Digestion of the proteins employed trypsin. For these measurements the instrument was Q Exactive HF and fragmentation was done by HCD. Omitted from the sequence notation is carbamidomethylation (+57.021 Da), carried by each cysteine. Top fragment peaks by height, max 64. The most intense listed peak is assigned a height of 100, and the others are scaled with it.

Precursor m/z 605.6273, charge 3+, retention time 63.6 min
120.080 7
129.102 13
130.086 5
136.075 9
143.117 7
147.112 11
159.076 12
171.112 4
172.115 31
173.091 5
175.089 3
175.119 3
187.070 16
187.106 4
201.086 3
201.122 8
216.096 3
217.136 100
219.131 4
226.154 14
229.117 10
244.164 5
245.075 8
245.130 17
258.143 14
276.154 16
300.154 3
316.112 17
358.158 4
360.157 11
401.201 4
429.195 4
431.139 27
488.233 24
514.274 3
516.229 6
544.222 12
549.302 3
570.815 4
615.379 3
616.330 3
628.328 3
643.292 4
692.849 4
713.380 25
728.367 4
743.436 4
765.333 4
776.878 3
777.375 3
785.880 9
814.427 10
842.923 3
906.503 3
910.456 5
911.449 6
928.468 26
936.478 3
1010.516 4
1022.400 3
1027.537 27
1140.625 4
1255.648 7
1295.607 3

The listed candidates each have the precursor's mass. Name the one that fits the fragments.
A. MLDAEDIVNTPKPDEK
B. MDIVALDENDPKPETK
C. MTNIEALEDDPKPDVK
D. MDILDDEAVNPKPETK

A. Count of matched b and y ions: 18 for A, 5 for B, 1 for C and 3 for D.

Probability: 99%
Ions assigned: 217.136 is a2, 431.139 is internal-DAED, 1027.537 is y9, 928.468 is y8, 713.380 is y6, 488.233 is y4, 245.130 is b2, 316.112 is internal-DAE, 187.070 is internal-DA, 276.154 is y2, 226.154 is internal-PK, 258.143 is y2-H2O, 129.102 is y1-H2O, 159.076 is internal-DA-CO, 147.112 is y1, 360.157 is b3, 229.117 is internal-LD, 814.427 is y7, 785.880 is y14^2, 245.075 is internal-ED, 201.122 is internal-LD-CO, 1255.648 is y11, 911.449 is y8-NH3, 173.091 is internal-AE-CO, 130.086 is y1-NH3, 910.456 is y8-H2O, 1140.625 is y10, 692.849 is y12^2, 728.367 is y13^2, 358.158 is internal-EDI, 1010.516 is y9-NH3, 429.195 is internal-LDAE, 570.815 is y10^2, 628.328 is y11^2, 777.375 is y14-H2O^2+i, 216.096 is internal-NT, 300.154 is y5-NH3^2, 201.086 is internal-AE, 616.330 is y5, 776.878 is y14-H2O^2, 514.274 is y9^2